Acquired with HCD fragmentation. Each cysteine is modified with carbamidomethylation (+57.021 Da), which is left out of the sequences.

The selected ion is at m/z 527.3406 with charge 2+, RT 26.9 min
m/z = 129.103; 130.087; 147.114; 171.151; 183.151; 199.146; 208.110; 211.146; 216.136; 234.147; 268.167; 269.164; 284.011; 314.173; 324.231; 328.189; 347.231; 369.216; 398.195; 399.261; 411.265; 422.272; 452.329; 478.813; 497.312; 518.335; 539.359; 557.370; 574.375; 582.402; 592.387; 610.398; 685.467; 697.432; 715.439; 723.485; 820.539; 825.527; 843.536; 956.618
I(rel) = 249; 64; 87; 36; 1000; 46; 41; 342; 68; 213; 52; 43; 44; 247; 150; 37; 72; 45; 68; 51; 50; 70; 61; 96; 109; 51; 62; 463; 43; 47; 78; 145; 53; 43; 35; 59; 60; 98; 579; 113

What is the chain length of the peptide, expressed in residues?
Number of residues: 10.

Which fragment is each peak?
129.103 [y1-H2O] | 130.087 [y1-NH3] | 147.114 [y1] | 183.151 [a2] | 211.146 [b2] | 216.136 [y2-H2O] | 234.147 [y2] | 268.167 [b3] | 324.231 [int. PLI] | 347.231 [y3] | 369.216 [b4] | 411.265 [int. PLIS] | 422.272 [y8++] | 452.329 [int. KPLI] | 478.813 [y9++] | 497.312 [b5] | 518.335 [precursor-H2O++] | 539.359 [y5-H2O] | 557.370 [y5] | 685.467 [y6] | 820.539 [b8] | 825.527 [y8-H2O] | 843.536 [y8] | 956.618 [y9]

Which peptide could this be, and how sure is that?
PIGTKPLISK, 99%